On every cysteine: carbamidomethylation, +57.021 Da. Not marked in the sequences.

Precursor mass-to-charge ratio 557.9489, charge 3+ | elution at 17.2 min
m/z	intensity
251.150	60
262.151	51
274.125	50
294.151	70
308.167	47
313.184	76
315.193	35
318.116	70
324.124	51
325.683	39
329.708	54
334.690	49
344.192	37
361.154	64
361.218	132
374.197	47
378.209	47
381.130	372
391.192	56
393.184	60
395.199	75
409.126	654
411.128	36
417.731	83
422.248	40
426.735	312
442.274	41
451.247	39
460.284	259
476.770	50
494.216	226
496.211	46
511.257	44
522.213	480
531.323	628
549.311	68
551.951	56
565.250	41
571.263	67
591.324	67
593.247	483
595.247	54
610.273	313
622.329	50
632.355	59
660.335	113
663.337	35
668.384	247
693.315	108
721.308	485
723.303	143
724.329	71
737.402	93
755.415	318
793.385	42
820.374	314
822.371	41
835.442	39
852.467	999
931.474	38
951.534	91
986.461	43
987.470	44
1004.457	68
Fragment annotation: 262.15: y2 +SR | 361.22: y3 +V | 460.28: y4 +V | 531.32: y5 +A | 668.38: y6 +H | 334.69: y6(2+) | 755.42: y7 +S | 378.21: y7(2+) | 852.47: y8 +P | 426.74: y8(2+) | 951.53: y9 +V | 632.36: y12(2+) +LAQ | 409.13: b3 +[-18.0106]-ECH | 522.21: b4 +L | 593.25: b5 +A | 721.31: b6 +Q | 361.15: b6(2+) | 820.37: b7 +V | 1004.46: b9 +PS | 571.26: b10(2+) +H | 344.19: y3-NH3 | 442.27: y4-H2O | 737.40: y7-H2O | 835.44: y8-NH3 | 417.73: y8-H2O(2+) | 986.46: b9-H2O | 494.22: b9-NH3(2+) | 381.13: a3 | 565.25: a5 | 693.32: a6 | 551.95: precursor-H2O(3+) | 251.15: int. HL | 313.18: int. LAQ | 393.18: int. PSHA | 395.20: int. SHAV | 591.32: int. PSHAVV | 987.47: b9-H2O iso1
Matches:
#1 [-18.0106]-ECHLAQVPSHAVVSR	0.75
Precursor neutral mass: 1670.825 Da

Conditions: Biological source: Mus musculus. The sample: material: spleen macrophages; health: beta-thalassemia; genotype: Hbbth3/+ (heterozygous beta1/beta2 globin deletion). The protein sample was treated with trypsin for digestion. Run on timsTOF Pro 2.